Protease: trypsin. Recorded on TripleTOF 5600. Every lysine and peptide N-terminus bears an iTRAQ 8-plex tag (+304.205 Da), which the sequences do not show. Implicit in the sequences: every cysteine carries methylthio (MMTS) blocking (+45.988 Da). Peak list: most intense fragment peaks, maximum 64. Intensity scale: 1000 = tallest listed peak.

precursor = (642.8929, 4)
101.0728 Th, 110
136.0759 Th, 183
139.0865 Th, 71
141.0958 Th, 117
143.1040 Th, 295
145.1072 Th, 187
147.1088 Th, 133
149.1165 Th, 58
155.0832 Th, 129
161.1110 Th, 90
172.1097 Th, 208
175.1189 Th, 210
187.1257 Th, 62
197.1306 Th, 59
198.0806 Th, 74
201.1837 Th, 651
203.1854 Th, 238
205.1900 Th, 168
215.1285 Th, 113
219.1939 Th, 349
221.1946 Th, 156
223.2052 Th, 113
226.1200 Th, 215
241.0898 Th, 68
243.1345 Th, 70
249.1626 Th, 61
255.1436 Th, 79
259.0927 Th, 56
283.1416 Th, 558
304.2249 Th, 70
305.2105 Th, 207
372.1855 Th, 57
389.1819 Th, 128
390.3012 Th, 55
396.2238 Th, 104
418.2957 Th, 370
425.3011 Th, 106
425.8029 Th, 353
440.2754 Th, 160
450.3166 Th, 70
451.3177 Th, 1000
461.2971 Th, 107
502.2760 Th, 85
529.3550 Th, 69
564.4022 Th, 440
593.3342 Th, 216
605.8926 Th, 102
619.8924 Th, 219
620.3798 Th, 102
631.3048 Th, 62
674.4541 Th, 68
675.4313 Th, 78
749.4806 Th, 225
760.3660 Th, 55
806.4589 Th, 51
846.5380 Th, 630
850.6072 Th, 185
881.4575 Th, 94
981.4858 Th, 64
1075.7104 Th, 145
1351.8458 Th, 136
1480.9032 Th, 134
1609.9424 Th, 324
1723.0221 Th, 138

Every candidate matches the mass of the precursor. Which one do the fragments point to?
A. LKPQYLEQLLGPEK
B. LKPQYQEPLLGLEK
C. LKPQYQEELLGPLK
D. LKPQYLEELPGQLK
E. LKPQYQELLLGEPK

The answer is D, LKPQYLEELPGQLK. Number of matched b and y ions: 8 for A, 6 for B, 7 for C, 13 for D and 6 for E.

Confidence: 99%
What each peak is: 136.0759 is immonium Y | 155.0832 is internal PG | 226.1200 is internal PQ | 243.1345 is internal LE | 259.0927 is internal EE | 283.1416 is internal PGQ | 305.2105 is intact tag | 389.1819 is internal PQY | 390.3012 is a1 | 396.2238 is internal LPGQ | 418.2957 is b1 | 425.8029 is b2^2 | 451.3177 is y1 | 529.3550 is b4-H2O^2 | 564.4022 is y2 | 619.8924 is b5^2 | 631.3048 is internal PQYLE | 674.4541 is y3-H2O | 675.4313 is y3-NH3 | 749.4806 is y4 | 846.5380 is y5 | 850.6072 is b2 | 1075.7104 is b4 | 1351.8458 is b6 | 1480.9032 is b7 | 1609.9424 is b8 | 1723.0221 is b9